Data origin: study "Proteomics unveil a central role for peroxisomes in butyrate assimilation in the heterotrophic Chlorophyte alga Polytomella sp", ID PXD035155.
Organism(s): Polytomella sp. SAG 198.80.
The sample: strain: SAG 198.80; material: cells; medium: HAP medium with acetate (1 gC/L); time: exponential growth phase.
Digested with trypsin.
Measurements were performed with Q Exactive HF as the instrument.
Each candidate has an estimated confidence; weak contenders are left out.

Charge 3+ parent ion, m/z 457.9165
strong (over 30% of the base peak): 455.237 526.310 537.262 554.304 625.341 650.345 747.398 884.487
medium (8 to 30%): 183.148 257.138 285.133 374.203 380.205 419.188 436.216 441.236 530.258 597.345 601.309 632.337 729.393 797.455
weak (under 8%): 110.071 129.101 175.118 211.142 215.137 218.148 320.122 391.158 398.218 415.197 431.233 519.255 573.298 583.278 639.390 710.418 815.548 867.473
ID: HFLGVAPLTW(+31.99)AK
Confidence: probable
PTMs: dioxidation on W10
Formula: C66H98N16O16
Precursor mass error: -5.1 ppm
Share of listed intensity explained: 84%
Backbone bonds with an ion: 9 of 11
Observed mass: 1370.728 Da
Stretches of unproven order: H1-F2, A11-K12
Assigned peaks: 218.148 = y2+ +AK, 436.216 = y3+ +W(+31.99), 537.262 = y4+ +T, 650.345 = y5+ +L, 747.398 = y6+ +P, 374.203 = y6++, 285.133 = b2+ +HF, 398.218 = b3+ +L, 455.237 = b4+ +G, 554.304 = b5+ +V, 625.341 = b6+ +A, 129.101 = y1-H2O+, 419.188 = y3-NH3+, 519.255 = y4-H2O+, 632.337 = y5-H2O+, 729.393 = y6-H2O+, 380.205 = b3-H2O+, 257.138 = a2+, 526.310 = a5+, 597.345 = a6+, 183.148 = internal-PL-CO, 211.142 = internal-PL, 215.137 = internal-LT, 320.122 = internal-TW(+31.99), 391.158 = internal-TW(+31.99)A, 530.258 = internal-PLTW(+31.99), 110.071 = immonium H